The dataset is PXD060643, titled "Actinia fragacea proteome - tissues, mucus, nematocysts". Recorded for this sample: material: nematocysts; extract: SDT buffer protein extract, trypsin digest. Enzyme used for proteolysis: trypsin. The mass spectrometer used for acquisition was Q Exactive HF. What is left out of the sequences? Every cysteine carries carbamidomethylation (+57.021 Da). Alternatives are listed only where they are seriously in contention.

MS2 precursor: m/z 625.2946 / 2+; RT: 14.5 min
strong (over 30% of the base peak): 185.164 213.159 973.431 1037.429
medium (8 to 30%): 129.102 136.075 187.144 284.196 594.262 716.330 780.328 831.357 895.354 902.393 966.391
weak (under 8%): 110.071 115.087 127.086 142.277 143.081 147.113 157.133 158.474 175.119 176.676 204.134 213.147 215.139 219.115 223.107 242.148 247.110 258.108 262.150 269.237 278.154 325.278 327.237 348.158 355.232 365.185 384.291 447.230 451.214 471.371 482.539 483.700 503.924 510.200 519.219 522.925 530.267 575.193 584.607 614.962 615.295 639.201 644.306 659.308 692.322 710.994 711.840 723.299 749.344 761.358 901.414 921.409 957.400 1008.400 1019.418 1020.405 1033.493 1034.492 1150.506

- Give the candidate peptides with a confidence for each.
  VIAADGEM(ox)NASR (0.99)

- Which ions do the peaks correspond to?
  185.164: a2, 1037.429: y10, 973.431: y10-CH4SO, 213.159: b2, 895.354: y8, 780.328: y7, 966.391: y9, 902.393: y9-CH4SO, 284.196: b3, 831.357: y8-CH4SO, 716.330: y7-CH4SO, 594.262: y5, 143.081: internal-AA, 447.230: y4, 115.087: internal-AA-CO, 175.119: y1, 530.267: y5-CH4SO, 262.150: y2, 1019.418: y10-H2O, 519.219: y10 2+, 1150.506: y11, 1020.405: y10-NH3, 258.108: internal-AAD, 723.299: y6, 327.237: a4, 659.308: y6-CH4SO, 483.700: y9 2+, 355.232: b4

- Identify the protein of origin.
  Stomatin-4-like isoform X1 (LOC116304171, A0A6P8IU23, Actinia tenebrosa), residues 224 to 235; the same sequence is also encoded elsewhere (other genes: 3).

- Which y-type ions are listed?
  y1, y2, y4, y5, y6, y7, y8, y9, y10 and y11.

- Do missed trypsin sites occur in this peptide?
  None present.

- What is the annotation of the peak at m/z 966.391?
  m/z 966.391 is identified as y9, representing the last 9 residues (ADGEMNASR), charge 1+.